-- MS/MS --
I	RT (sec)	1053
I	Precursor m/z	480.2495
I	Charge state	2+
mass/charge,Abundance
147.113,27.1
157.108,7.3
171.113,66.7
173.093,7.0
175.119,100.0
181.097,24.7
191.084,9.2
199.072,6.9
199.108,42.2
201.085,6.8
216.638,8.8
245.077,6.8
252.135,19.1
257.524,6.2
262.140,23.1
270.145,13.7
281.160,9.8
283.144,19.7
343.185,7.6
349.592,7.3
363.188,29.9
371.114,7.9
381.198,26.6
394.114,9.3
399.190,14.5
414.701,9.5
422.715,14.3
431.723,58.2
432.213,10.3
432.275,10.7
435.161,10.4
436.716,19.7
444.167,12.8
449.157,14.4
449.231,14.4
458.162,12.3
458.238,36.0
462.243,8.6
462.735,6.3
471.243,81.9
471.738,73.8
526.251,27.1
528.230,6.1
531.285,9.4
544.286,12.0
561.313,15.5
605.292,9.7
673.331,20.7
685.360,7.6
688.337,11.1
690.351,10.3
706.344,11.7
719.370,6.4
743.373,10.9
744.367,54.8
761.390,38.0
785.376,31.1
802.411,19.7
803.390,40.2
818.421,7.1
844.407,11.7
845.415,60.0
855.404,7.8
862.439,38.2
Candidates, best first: {"PTAEETRR": 0.99}
Modified residues: none | Elemental formula: C38H66N14O15 | Share of listed intensity explained: 63% | Bonds covered: 6 of 7 | Termini: one end was not made by the enzyme | Residues the ladder does not order: T6-R7
Fragment annotation: 175.119 [y1]; 471.243 [precursor-H2O++]; 471.738 [precursor-NH3++]; 171.113 [a2]; 845.415 [y7-NH3]; 431.723 [y7++]; 744.367 [y6-NH3]; 199.108 [b2]; 862.439 [y7]; 761.390 [y6]; 785.376 [b7]; 381.198 [y6++]; 181.097 [b2-H2O]; 673.331 [y5-NH3]; 252.135 [b3-H2O]; 561.313 [y4]; 399.190 [b4]; 422.715 [y7-H2O++]; 270.145 [b3]; 544.286 [y4-NH3]; 743.373 [y6-H2O]; 690.351 [y5]; 281.160 [y4++]; 157.108 [y1-H2O]; 173.093 [internal TA]; 201.085 [internal AE]; 528.230 [b5]

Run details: The sample originates from Mus musculus. Recorded for this sample: genotype: wild type; material: platelet releasate; treatment: thrombin 0.5 U/ml; time: 5 min; sex: male. Enzymatic digestion was performed using trypsin. MS/MS on Q Exactive HF, fragmentation by HCD.